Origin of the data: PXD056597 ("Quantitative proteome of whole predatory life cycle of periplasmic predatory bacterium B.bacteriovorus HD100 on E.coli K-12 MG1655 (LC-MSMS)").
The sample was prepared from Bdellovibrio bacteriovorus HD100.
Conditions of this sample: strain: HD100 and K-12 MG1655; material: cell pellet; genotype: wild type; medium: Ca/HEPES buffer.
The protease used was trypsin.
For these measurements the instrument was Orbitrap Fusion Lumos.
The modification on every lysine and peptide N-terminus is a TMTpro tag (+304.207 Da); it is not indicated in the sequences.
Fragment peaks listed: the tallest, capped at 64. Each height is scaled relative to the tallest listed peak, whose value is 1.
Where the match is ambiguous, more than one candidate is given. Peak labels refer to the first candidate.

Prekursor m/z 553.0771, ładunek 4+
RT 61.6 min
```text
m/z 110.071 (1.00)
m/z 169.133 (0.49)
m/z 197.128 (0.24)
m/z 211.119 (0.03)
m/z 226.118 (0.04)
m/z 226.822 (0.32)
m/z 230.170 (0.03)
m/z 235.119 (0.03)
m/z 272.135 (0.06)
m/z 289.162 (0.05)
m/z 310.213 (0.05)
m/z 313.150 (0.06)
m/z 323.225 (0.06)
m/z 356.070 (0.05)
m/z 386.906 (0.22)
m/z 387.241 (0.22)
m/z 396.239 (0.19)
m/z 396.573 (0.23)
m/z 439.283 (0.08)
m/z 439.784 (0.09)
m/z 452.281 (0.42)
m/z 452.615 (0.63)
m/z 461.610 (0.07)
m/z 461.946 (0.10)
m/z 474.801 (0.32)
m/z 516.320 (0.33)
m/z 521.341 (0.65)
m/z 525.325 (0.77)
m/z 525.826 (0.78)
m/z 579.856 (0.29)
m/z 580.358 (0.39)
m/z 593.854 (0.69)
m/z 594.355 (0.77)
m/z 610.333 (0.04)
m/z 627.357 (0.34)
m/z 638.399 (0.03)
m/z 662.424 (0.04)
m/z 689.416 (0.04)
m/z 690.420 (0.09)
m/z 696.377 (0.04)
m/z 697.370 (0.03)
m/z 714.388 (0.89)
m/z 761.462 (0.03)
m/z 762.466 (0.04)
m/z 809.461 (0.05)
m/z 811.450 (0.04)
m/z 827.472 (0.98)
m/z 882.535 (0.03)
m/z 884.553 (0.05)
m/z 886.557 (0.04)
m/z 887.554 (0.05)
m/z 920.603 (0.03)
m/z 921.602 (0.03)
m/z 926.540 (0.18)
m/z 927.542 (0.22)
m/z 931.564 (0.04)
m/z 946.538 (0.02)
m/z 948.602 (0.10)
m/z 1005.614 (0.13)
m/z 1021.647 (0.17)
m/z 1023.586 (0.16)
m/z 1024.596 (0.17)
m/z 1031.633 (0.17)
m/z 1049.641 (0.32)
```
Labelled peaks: 289.162 = y2 | 627.357 = y6 | 714.388 = y7 | 827.472 = y8 | 926.540 = y9 | 1023.586 = y10 | 439.283 = b5^2 | 948.602 = b6 | 474.801 = b6^2 | 1049.641 = b7 | 525.325 = b7^2 | 593.854 = b8^2 | 396.239 = b8^3 | 461.610 = b10^3 | 272.135 = y2-NH3 | 610.333 = y6-NH3 | 696.377 = y7-H2O | 809.461 = y8-H2O | 690.420 = b3-NH3 | 761.462 = b4-NH3 | 931.564 = b6-NH3 | 1031.633 = b7-H2O | 516.320 = b7-H2O^2 | 920.603 = a6 | 1021.647 = a7 | 169.133 = int. PV-CO | 197.128 = int. PV | 226.118 = int. GPA | 235.119 = int. HP | 310.213 = int. PVL | 313.150 = int. SGPA | 110.071 = Imm-H | 396.573 = b8^3 isotope | 439.784 = b5^2 isotope | 461.946 = b10^3 isotope | 525.826 = b7^2 isotope | 594.355 = b8^2 isotope | 921.602 = a6 isotope | 1024.596 = y10 isotope
Rank 1: RVFAVATHPVLSGPAINR
Match confidence: very strong
Elemental formula: C94[13C]7H166N28[15N]2O25 | Precursor error: -1.0 ppm | From protein: Ribose-phosphate pyrophosphokinase (prs, Q6MJR5) | Location: 244-261 | Organism: Bdellovibrio bacteriovorus | Measured neutral mass: 2208.279 Da | Residues whose order the peaks leave open: R1-V5, G13-I16, N17-R18